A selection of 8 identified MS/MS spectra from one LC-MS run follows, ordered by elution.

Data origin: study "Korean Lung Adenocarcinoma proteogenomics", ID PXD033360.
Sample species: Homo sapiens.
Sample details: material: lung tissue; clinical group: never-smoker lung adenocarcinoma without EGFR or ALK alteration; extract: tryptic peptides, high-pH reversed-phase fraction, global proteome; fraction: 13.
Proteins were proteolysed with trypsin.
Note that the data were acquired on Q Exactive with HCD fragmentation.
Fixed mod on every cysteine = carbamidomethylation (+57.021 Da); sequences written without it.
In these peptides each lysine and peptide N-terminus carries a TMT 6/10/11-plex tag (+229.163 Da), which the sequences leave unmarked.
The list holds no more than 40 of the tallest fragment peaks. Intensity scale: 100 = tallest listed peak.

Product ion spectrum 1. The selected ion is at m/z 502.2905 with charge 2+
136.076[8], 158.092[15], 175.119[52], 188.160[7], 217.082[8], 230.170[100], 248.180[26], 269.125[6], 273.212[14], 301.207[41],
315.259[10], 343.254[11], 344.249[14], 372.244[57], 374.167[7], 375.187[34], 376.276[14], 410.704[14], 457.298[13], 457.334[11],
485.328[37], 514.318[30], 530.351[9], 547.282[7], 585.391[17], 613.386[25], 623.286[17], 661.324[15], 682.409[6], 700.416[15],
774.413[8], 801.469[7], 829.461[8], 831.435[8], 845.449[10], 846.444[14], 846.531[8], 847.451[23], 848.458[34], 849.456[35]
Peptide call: LNGVSER (secure, 99%)
Mass error: +0.3 ppm
Stretches of unproven order: none
Peak annotations:
136.076[8] unknown, 158.092[15] y1-NH3, 175.119[52] y1, 188.160[7] unknown, 217.082[8] unknown, 230.170[100] cleaved tag, 248.180[26] unknown, 269.125[6] unknown, 273.212[14] unknown, 301.207[41] unknown,
315.259[10] a1, 343.254[11] b1, 344.249[14] unknown, 372.244[57] unknown, 374.167[7] y3-NH3, 375.187[34] unknown, 376.276[14] unknown, 410.704[14] unknown, 457.298[13] b2, 457.334[11] unknown,
485.328[37] unknown, 514.318[30] b3, 530.351[9] unknown, 547.282[7] y5, 585.391[17] a4, 613.386[25] b4, 623.286[17] unknown, 661.324[15] y6, 682.409[6] b5-H2O, 700.416[15] b5,
774.413[8] unknown, 801.469[7] a6, 829.461[8] b6, 831.435[8] unknown, 845.449[10] unknown, 846.444[14] unknown, 846.531[8] unknown, 847.451[23] unknown, 848.458[34] unknown, 849.456[35] unknown

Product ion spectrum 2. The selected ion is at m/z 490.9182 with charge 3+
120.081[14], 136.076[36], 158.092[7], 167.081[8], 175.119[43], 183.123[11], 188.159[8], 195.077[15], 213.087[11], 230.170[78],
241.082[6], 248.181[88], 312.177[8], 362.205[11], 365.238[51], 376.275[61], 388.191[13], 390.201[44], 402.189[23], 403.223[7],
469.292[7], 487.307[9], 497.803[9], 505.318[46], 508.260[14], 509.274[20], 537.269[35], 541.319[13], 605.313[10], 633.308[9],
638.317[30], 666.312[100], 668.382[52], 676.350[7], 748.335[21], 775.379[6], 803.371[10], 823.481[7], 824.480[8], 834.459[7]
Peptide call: CFEHYEK (secure, 99%)
Mass error: -3.5 ppm
Stretches of unproven order: none
Peak annotations:
120.081[14] Imm-F, 136.076[36] Imm-Y, 158.092[7] unknown, 167.081[8] unknown, 175.119[43] unknown, 183.123[11] unknown, 188.159[8] unknown, 195.077[15] unknown, 213.087[11] unknown, 230.170[78] cleaved tag,
241.082[6] unknown, 248.181[88] unknown, 312.177[8] unknown, 362.205[11] a1, 365.238[51] unknown, 376.275[61] y1, 388.191[13] unknown, 390.201[44] b1, 402.189[23] b4 2+, 403.223[7] y4 2+,
469.292[7] unknown, 487.307[9] y2-H2O, 497.803[9] unknown, 505.318[46] y2, 508.260[14] unknown, 509.274[20] a2, 537.269[35] b2, 541.319[13] unknown, 605.313[10] unknown, 633.308[9] unknown,
638.317[30] a3, 666.312[100] b3, 668.382[52] y3, 676.350[7] unknown, 748.335[21] unknown, 775.379[6] a4, 803.371[10] b4, 823.481[7] unknown, 824.480[8] unknown, 834.459[7] unknown

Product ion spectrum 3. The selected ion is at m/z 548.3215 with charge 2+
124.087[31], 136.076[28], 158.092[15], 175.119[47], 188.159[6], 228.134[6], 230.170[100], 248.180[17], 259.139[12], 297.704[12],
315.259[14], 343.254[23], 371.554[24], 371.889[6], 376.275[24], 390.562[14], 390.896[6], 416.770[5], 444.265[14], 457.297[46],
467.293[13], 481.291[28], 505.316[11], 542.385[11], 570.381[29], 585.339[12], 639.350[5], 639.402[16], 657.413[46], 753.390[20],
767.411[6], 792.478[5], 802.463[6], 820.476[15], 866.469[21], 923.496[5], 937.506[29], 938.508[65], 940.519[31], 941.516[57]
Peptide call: LNISYTR (secure, 99%)
Mass error: -0.2 ppm
Stretches of unproven order: none
Peak annotations:
124.087[31] unknown, 136.076[28] Imm-Y, 158.092[15] y1-NH3, 175.119[47] y1, 188.159[6] unknown, 228.134[6] unknown, 230.170[100] cleaved tag, 248.180[17] unknown, 259.139[12] y2-NH3, 297.704[12] unknown,
315.259[14] a1, 343.254[23] b1, 371.554[24] unknown, 371.889[6] unknown, 376.275[24] unknown, 390.562[14] unknown, 390.896[6] unknown, 416.770[5] unknown, 444.265[14] unknown, 457.297[46] b2,
467.293[13] unknown, 481.291[28] unknown, 505.316[11] unknown, 542.385[11] a3, 570.381[29] b3, 585.339[12] unknown, 639.350[5] y5, 639.402[16] b4-H2O, 657.413[46] b4, 753.390[20] y6,
767.411[6] unknown, 792.478[5] a5, 802.463[6] b5-H2O, 820.476[15] b5, 866.469[21] unknown, 923.496[5] unknown, 937.506[29] unknown, 938.508[65] unknown, 940.519[31] unknown, 941.516[57] unknown

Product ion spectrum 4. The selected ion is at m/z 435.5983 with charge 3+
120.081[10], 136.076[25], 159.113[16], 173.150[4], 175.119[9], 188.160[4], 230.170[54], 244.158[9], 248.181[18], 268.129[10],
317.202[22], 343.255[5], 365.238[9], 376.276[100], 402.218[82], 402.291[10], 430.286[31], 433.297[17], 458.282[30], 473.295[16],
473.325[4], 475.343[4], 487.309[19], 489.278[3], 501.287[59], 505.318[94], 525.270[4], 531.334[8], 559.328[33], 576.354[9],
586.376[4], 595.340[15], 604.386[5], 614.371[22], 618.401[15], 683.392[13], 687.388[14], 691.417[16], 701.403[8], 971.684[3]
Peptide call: GDVISVEK (secure, 99%)
Mass error: -1.7 ppm
Stretches of unproven order: G1-D2
Peak annotations:
120.081[10] unknown, 136.076[25] unknown, 159.113[16] unknown, 173.150[4] unknown, 175.119[9] unknown, 188.160[4] unknown, 230.170[54] cleaved tag, 244.158[9] y2-H2O 2+, 248.181[18] unknown, 268.129[10] unknown,
317.202[22] unknown, 343.255[5] unknown, 365.238[9] unknown, 376.276[100] y1, 402.218[82] b2, 402.291[10] unknown, 430.286[31] unknown, 433.297[17] unknown, 458.282[30] unknown, 473.295[16] a3,
473.325[4] unknown, 475.343[4] unknown, 487.309[19] y2-H2O, 489.278[3] unknown, 501.287[59] b3, 505.318[94] y2, 525.270[4] unknown, 531.334[8] unknown, 559.328[33] unknown, 576.354[9] unknown,
586.376[4] y3-H2O, 595.340[15] unknown, 604.386[5] y3, 614.371[22] b4, 618.401[15] unknown, 683.392[13] b5-H2O, 687.388[14] unknown, 691.417[16] y4, 701.403[8] b5, 971.684[3] unknown

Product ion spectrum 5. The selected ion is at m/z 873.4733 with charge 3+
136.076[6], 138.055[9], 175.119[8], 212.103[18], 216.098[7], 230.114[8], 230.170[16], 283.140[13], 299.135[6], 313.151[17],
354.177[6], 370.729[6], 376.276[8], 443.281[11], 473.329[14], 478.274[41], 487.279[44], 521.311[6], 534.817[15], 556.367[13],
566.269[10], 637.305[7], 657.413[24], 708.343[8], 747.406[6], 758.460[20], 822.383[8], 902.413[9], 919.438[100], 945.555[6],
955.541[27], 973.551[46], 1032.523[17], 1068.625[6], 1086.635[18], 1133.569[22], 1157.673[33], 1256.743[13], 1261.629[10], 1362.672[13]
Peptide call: VNLTTNTIAVTQTLPNAAYNNR (secure, 99%)
Mass error: -1.8 ppm
Stretches of unproven order: V1-N2, N6-T7, Y19-N21
Peak annotations:
136.076[6] Imm-Y, 138.055[9] unknown, 175.119[8] y1, 212.103[18] internal PN, 216.098[7] internal TN, 230.114[8] internal TQ, 230.170[16] cleaved tag, 283.140[13] internal PNA, 299.135[6] unknown, 313.151[17] unknown,
354.177[6] internal PNAA, 370.729[6] unknown, 376.276[8] unknown, 443.281[11] b2, 473.329[14] unknown, 478.274[41] unknown, 487.279[44] unknown, 521.311[6] unknown, 534.817[15] unknown, 556.367[13] b3,
566.269[10] y4, 637.305[7] y5, 657.413[24] b4, 708.343[8] y6, 747.406[6] unknown, 758.460[20] b5, 822.383[8] y7, 902.413[9] y8-NH3, 919.438[100] y8, 945.555[6] a7,
955.541[27] b7-H2O, 973.551[46] b7, 1032.523[17] y9, 1068.625[6] b8-H2O, 1086.635[18] b8, 1133.569[22] y10, 1157.673[33] b9, 1256.743[13] b10, 1261.629[10] y11, 1362.672[13] y12

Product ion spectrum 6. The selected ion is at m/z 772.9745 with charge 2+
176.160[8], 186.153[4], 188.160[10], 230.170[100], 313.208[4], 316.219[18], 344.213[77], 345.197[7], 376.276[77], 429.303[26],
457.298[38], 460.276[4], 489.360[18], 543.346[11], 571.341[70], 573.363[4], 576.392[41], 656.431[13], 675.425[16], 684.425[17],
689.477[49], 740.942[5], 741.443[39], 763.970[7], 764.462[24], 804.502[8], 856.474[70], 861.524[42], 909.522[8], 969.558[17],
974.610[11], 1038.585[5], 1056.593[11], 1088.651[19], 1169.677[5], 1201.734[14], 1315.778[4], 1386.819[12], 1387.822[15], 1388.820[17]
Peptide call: NINIGDISIK (secure, 99%)
Mass error: +0.3 ppm
Stretches of unproven order: none
Peak annotations:
176.160[8] unknown, 186.153[4] unknown, 188.160[10] unknown, 230.170[100] cleaved tag, 313.208[4] unknown, 316.219[18] a1, 344.213[77] b1, 345.197[7] unknown, 376.276[77] y1, 429.303[26] a2,
457.298[38] b2, 460.276[4] unknown, 489.360[18] y2, 543.346[11] a3, 571.341[70] b3, 573.363[4] unknown, 576.392[41] y3, 656.431[13] a4, 675.425[16] unknown, 684.425[17] b4,
689.477[49] y4, 740.942[5] unknown, 741.443[39] b5, 763.970[7] precursor-H2O 2+, 764.462[24] precursor-NH3 2+, 804.502[8] y5, 856.474[70] b6, 861.524[42] y6, 909.522[8] unknown, 969.558[17] b7,
974.610[11] y7, 1038.585[5] b8-H2O, 1056.593[11] b8, 1088.651[19] y8, 1169.677[5] b9, 1201.734[14] y9, 1315.778[4] unknown, 1386.819[12] unknown, 1387.822[15] unknown, 1388.820[17] unknown

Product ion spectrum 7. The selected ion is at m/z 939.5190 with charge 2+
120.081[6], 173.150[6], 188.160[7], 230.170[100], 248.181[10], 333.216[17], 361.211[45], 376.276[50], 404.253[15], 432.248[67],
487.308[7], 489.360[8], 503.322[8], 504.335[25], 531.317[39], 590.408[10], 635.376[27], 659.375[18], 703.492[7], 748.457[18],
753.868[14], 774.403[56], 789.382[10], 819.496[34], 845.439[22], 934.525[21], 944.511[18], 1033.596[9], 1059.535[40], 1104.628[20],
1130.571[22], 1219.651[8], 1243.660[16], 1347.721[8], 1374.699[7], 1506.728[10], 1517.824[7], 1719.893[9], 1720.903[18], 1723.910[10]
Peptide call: MAVQDAVDALMQK (secure, 99%)
Mass error: +4.2 ppm
Stretches of unproven order: none
Peak annotations:
120.081[6] unknown, 173.150[6] unknown, 188.160[7] unknown, 230.170[100] cleaved tag, 248.181[10] unknown, 333.216[17] a1, 361.211[45] b1, 376.276[50] y1, 404.253[15] a2, 432.248[67] b2,
487.308[7] y2-NH3, 489.360[8] unknown, 503.322[8] a3, 504.335[25] y2, 531.317[39] b3, 590.408[10] unknown, 635.376[27] y3, 659.375[18] b4, 703.492[7] unknown, 748.457[18] y4,
753.868[14] unknown, 774.403[56] b5, 789.382[10] unknown, 819.496[34] y5, 845.439[22] b6, 934.525[21] y6, 944.511[18] b7, 1033.596[9] y7, 1059.535[40] b8, 1104.628[20] y8,
1130.571[22] b9, 1219.651[8] y9, 1243.660[16] b10, 1347.721[8] y10, 1374.699[7] b11, 1506.728[10] unknown, 1517.824[7] y12, 1719.893[9] unknown, 1720.903[18] unknown, 1723.910[10] unknown

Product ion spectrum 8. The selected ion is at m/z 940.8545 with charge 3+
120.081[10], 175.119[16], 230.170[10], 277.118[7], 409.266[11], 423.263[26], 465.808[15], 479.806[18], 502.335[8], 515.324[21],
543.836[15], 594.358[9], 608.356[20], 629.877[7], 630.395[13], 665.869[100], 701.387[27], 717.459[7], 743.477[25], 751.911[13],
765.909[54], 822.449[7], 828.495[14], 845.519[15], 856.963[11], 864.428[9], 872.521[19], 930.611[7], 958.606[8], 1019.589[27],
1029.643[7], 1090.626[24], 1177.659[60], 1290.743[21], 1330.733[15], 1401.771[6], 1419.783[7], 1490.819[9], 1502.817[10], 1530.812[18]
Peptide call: RLFAQLAGEDAEISAFELQTILR (secure, 99%)
Mass error: +1.1 ppm
Stretches of unproven order: R1-A4, T20-L22
Peak annotations:
120.081[10] Imm-F, 175.119[16] y1, 230.170[10] cleaved tag, 277.118[7] internal FE, 409.266[11] unknown, 423.263[26] b5 2+, 465.808[15] unknown, 479.806[18] b6 2+, 502.335[8] y4, 515.324[21] b7 2+,
543.836[15] b8 2+, 594.358[9] unknown, 608.356[20] b9 2+, 629.877[7] unknown, 630.395[13] y5, 665.869[100] b10 2+, 701.387[27] b11 2+, 717.459[7] b4, 743.477[25] y6, 751.911[13] unknown,
765.909[54] b12 2+, 822.449[7] b13 2+, 828.495[14] b5-NH3, 845.519[15] b5, 856.963[11] b14-H2O 2+, 864.428[9] unknown, 872.521[19] y7, 930.611[7] a6, 958.606[8] b6, 1019.589[27] y8,
1029.643[7] b7, 1090.626[24] y9, 1177.659[60] y10, 1290.743[21] y11, 1330.733[15] b10, 1401.771[6] b11, 1419.783[7] y12, 1490.819[9] y13, 1502.817[10] a12, 1530.812[18] b12